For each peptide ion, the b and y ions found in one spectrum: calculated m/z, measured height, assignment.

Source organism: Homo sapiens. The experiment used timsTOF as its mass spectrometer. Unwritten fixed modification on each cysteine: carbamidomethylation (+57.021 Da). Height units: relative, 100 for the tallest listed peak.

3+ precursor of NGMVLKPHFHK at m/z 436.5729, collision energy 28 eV
284.172	23	y2
333.180	30	y5^2
397.227	25	y6^2
402.181	31	b4
431.240	55	y3
453.769	24	y7^2
503.303	40	y8^2
568.299	64	y4
568.823	34	y9^2
597.334	35	y10^2
643.360	34	b6
665.352	100	y5
793.447	31	y6
906.531	31	y7
1005.599	23	y8

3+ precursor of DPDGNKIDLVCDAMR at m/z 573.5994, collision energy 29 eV
370.682	80	b7^2
376.165	61	y6^2
377.197	63	y3
428.196	79	b8^2
484.738	65	b9^2
492.223	32	y4
499.178	32	b5
534.272	62	b10^2
610.810	41	y10^2
627.273	33	b6
652.254	100	y5
696.342	32	y12^2
740.357	44	b7
751.323	55	y6
753.856	65	y13^2
855.384	35	b8
864.407	12	y7
968.468	70	b9
979.434	38	y8
1067.537	19	b10
1092.518	8	y9

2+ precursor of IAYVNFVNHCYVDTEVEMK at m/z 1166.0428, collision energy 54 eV
447.260	93	b4
635.307	49	y5
807.440	100	b7
851.382	83	y7
1113.513	58	y9

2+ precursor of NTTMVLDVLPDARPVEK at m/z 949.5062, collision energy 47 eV
448.186	79	b4
472.277	63	y4
547.254	55	b5
660.339	84	b6
699.415	100	y6
874.434	55	b8
911.495	48	y8
1024.579	72	y9
1238.674	20	y11
1351.758	45	y12

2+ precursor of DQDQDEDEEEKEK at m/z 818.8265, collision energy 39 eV
244.093	100	b2
359.120	25	b3
404.250	63	y3
533.293	74	y4
602.205	66	b5
662.336	65	y5
731.248	79	b6
791.378	62	y6
906.405	69	y7
1035.448	97	y8
1104.360	74	b9
1150.475	70	y9
1393.560	44	y11

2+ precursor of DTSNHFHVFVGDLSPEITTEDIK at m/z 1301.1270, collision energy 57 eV
504.266	69	y4
605.314	67	y5
702.284	86	b6
706.362	75	y6
819.446	56	y7
839.343	81	b7
938.411	100	b8
1045.541	16	y9
1556.713	70	b14

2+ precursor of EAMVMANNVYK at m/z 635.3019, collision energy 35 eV
310.176	41	y2
332.127	58	b3
431.196	39	b4
523.287	26	y4
633.273	27	b6
637.330	24	y5
708.367	51	y6
839.408	100	y7
938.476	47	y8
1069.517	27	y9